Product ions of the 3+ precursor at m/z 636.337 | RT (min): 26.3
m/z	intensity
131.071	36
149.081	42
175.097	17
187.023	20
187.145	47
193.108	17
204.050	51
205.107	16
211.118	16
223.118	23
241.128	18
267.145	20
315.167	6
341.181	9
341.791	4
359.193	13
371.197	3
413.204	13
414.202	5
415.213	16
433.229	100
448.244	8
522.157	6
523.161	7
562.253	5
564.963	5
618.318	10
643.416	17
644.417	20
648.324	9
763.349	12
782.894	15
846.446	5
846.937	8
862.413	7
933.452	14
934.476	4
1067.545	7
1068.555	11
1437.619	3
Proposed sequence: TLKGE[+14.0157]TTTKAVDAETAEK [0.25]; else TLKGETTTK[+14.0157]AVDAETAEK [0.10]
Measured neutral mass: 1905.989 Da
What each peak is, taking the likeliest candidate: a2 at 187.15 | b8-NH3 2+ at 415.21 | y4 at 448.24 | y16 3+ at 564.96 | y6 at 648.32 | y7 at 763.35 | y15 2+ at 782.89 | b8 at 846.45 | y16 2+ at 846.94 | y8 at 862.41 | y9 at 933.45

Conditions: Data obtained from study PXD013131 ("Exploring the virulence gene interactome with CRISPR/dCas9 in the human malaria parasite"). The sample analysed here came from Plasmodium falciparum 3D7. Conditions of this sample: strain: 3D7. The enzyme used for digestion was trypsin. Fragmentation: HCD; instrument: Q Exactive HF-X.